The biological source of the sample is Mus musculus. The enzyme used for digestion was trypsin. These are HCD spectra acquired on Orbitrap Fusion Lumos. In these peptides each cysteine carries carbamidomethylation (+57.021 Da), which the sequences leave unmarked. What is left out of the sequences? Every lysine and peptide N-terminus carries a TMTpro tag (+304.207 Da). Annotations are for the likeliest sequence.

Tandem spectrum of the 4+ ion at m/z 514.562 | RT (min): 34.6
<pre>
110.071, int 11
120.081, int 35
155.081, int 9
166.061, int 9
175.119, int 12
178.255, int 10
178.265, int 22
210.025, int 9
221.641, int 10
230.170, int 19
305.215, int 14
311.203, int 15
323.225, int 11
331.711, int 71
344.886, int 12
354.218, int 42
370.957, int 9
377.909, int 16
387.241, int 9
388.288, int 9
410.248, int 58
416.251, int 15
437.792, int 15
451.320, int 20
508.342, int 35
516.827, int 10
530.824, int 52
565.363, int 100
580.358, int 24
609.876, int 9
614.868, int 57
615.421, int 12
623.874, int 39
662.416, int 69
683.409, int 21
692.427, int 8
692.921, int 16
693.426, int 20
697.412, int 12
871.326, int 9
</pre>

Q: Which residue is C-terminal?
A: K, lysine.

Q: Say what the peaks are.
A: 451.320 is y1 | 508.342 is y2 | 565.363 is y3 | 662.416 is y4 | 331.711 is y4(2+) | 221.641 is b1(2+) | 437.792 is b2(2+) | 311.203 is b3(3+) | 530.824 is b4(2+) | 354.218 is b4(3+) | 580.358 is b5(2+) | 387.241 is b5(3+) | 623.874 is b6(2+) | 416.251 is b6(3+) | 697.412 is b7(2+) | 614.868 is b6-H2O(2+) | 155.081 is int PG | 110.071 is H immonium | 120.081 is F immonium | 305.215 is intact tag

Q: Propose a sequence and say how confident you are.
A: HKGEVSFPGGK (confidence 99%)